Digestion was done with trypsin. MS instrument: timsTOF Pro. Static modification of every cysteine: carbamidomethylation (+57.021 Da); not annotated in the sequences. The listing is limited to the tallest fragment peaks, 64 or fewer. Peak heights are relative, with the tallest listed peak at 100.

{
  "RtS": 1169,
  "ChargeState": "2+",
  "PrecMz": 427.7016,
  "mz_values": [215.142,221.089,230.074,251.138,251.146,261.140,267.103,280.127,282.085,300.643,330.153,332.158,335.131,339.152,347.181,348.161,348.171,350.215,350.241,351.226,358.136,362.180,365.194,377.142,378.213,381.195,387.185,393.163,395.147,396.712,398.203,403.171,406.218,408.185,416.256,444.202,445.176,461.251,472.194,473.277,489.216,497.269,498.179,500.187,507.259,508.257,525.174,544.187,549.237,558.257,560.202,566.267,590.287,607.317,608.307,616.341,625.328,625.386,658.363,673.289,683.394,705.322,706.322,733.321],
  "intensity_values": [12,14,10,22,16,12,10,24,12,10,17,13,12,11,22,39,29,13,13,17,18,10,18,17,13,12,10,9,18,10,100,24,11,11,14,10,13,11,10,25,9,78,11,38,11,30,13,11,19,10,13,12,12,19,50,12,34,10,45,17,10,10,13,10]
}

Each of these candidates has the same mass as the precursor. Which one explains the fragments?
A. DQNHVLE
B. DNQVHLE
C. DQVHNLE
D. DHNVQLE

The answer is DNQVHLE, option B.

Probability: 90%
Marked peaks: 398.203 y3 | 497.269 y4 | 608.307 y5-NH3 | 625.328 y5 | 607.317 y5-H2O | 358.136 b3 | 365.194 internal QVH | 350.215 internal VHL | 261.140 y2 | 230.074 b2